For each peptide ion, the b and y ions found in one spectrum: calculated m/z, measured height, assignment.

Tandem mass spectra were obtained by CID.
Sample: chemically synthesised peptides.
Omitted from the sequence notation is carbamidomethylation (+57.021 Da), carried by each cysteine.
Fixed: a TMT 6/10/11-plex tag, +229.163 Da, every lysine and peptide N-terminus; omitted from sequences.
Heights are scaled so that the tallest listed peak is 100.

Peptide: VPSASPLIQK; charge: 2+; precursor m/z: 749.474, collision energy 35
329.239,"34" b1|376.276,"6" y1|414.281,"2" y5 2+|504.334,"13" y2|513.323,"2" b3|
584.361,"4" b4|585.358,"18" y9 2+|617.418,"7" y3|671.393,"10" b5|730.502,"2" y4|
827.555,"24" y5|881.529,"3" b7|914.587,"9" y6|985.624,"4" y7|994.613,"5" b8|
1072.656,"3" y8|1122.672,"3" b9|1169.709,"100" y9

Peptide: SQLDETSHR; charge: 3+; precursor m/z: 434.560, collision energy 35
156.593,"2" y2 2+|175.119,"13" y1|200.109,"10" y3 2+|250.632,"20" y4 2+|312.178,"22" y2|
315.154,"24" y5 2+|317.202,"6" b1|372.667,"29" y6 2+|399.210,"69" y3|445.261,"100" b2|
493.239,"1" y8 2+|500.258,"81" y4|558.345,"65" b3|564.280,"9" b8 2+|629.300,"47" y5|
673.372,"62" b4|744.327,"31" y6|802.414,"20" b5|903.462,"2" b6|990.494,"2" b7

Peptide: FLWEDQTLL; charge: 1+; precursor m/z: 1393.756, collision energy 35
490.323,"12" b2|676.402,"14" b3|805.445,"25" b4|920.472,"100" b5|1048.530,"39" b6|
1149.578,"64" b7|1262.662,"73" b8

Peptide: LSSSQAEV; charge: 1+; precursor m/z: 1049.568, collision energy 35
343.254,"6" b1|430.286,"7" b2|517.318,"8" b3|604.350,"11" b4|732.409,"44" b5|
803.446,"51" b6|932.489,"100" b7

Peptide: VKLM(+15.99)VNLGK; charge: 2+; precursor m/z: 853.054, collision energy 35
329.239,"33" b1|376.276,"64" y1|433.297,"100" y2|473.812,"1" b4 2+|523.346,"9" b5 2+|
546.381,"52" y3|580.367,"15" b6 2+|636.909,"6" b7 2+|660.424,"82" y4|665.420,"19" b8 2+|
686.497,"94" b2|688.939,"57" y8 2+|759.493,"75" y5|799.581,"85" b3|906.528,"31" y6|
946.616,"30" b4|1019.612,"49" y7|1045.684,"36" b5|1159.727,"33" b6|1272.811,"64" b7|
1329.833,"37" b8|1376.870,"33" y8

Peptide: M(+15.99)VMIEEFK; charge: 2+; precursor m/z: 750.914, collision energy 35
376.276,"42" y1|377.206,"36" b1|476.274,"21" b2|513.281,"1" y6 2+|523.344,"100" y2|
607.315,"29" b3|652.387,"68" y3|781.429,"86" y4|849.441,"32" b5|894.513,"66" y5|
978.484,"39" b6|1025.554,"85" y6|1124.622,"67" y7|1125.552,"48" b7

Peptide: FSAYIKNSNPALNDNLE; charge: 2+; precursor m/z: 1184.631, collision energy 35
698.371,"10" b4|742.419,"20" b9 2+|779.407,"10" y12 2+|790.945,"10" b10 2+|811.455,"20" b5|
826.464,"30" b11 2+|883.006,"30" b12 2+|885.431,"20" y8|940.028,"50" b13 2+|952.999,"10" y15 2+|
996.515,"60" y16 2+|997.541,"80" b14 2+|1054.562,"50" b15 2+|1111.104,"100" b16 2+|1483.831,"50" b9|
1557.807,"20" y12

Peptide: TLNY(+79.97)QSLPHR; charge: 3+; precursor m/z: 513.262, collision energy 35
156.593,"1" y2 2+|175.119,"5" y1|205.119,"7" y3 2+|261.661,"4" y4 2+|305.177,"3" y5 2+|
312.178,"6" y2|331.218,"2" b1|369.206,"3" y6 2+|409.231,"100" y3|444.302,"9" b2|
490.721,"13" y7 2+|522.315,"9" y4|547.743,"3" y8 2+|558.345,"21" b3|604.285,"1" y9 2+|
609.347,"24" y5|682.334,"11" b9 2+|737.405,"3" y6|801.375,"13" b4|929.433,"6" b5|
1016.465,"9" b6|1129.549,"3" b7

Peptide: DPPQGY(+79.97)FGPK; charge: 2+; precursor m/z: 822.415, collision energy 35
345.197,"100" b1|376.276,"3" y1|442.250,"2" b2|473.328,"10" y2|530.350,"8" y3|
553.268,"1" y7 2+|601.794,"10" y8 2+|650.320,"96" y9 2+|667.361,"8" b4|677.418,"6" y4|
724.383,"1" b5|920.448,"2" y5|967.412,"3" b6|977.469,"10" y6|1105.528,"1" y7|
1114.481,"3" b7|1171.502,"6" b8|1202.581,"28" y8|1299.634,"88" y9